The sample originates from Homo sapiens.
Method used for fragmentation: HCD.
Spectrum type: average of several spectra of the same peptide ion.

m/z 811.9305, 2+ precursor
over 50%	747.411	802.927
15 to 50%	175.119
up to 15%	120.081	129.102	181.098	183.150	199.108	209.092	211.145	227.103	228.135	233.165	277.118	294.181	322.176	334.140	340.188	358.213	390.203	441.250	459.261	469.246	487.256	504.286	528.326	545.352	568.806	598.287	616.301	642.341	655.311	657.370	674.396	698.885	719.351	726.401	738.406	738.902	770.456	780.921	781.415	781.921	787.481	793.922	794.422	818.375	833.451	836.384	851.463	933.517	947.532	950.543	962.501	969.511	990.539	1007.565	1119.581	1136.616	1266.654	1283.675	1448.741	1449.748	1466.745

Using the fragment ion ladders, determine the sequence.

A neutral mass of 1621.846 Da follows from the precursor at m/z 811.9305 with charge 2+.

In the y series, reading runs from the C-terminus and begins at water plus a proton (19.018):
y1 175.119: +156.101 = R
y(n) 545.352: +370.233 = a gap that this step does not resolve
y(n) 674.396: +129.044 = E
y(n) 787.481: +113.085 = L/I
y(n) 950.543: +163.062 = Y
y(n) 1007.565: +57.022 = G
y(n) 1136.616: +129.051 = E
y(n) 1283.675: +147.059 = F
From the end of the y ladder to the whole peptide (MH+): 339.18 = a gap that this step does not resolve

The b ladder begins at 1.007 (a proton) and is read from the N-terminus:
b2 227.103: +226.096 = a gap that may be E + P (this step gives no order)
b3 340.188: +113.085 = L/I
b4 487.256: +147.068 = F
b5 616.301: +129.045 = E
b7 836.384: +220.083 = a gap that may be G + Y (this step gives no order)
b(n) 1448.741: +612.357 = a gap that this step does not resolve
From the last b ion to the whole peptide (MH+ - H2O): 156.10 = R

Putting the steps together: [226.096]LFEGYLE[370.233]R. This is not a full sequence. Leu and Ile weigh the same, so both are written L.

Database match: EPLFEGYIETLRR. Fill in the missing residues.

226.096: EP, 226.095 by calculation
370.233: TLR, 370.233 by calculation
The peptide's calculated mass is 1621.846 Da.

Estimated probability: 0.99
Peak annotations:
120.08: imm(F)
175.12: y_1
183.15: internal PL-CO
199.11: a_2
209.09: b_2-H2O
211.15: internal PL
227.10: b_2
277.12: internal FE
322.18: b_3-H2O
334.14: internal FEG
340.19: b_3
358.21: internal PLF
390.20: internal LFE
459.26: a_4
469.25: b_4-H2O
487.26: b_4
504.29: y_8²⁺
528.33: y_4-NH3
545.35: y_4
568.81: y_9²⁺
598.29: b_5-H2O
616.30: b_5
642.34: y_10²⁺
655.31: b_6-H2O
657.37: y_5-NH3
674.40: y_5
698.89: y_11²⁺
738.41: y_12-H2O²⁺
738.90: y_12-NH3²⁺
747.41: y_12²⁺
770.46: y_6-NH3
787.48: y_6
802.93: prec-H2O²⁺
818.38: b_7-H2O
836.38: b_7
933.52: y_7-NH3
950.54: y_7
990.54: y_8-NH3
1007.57: y_8
1119.58: y_9-NH3
1136.62: y_9
1266.65: y_10-NH3
1283.68: y_10
1448.74: b_12
1449.75: b_12+i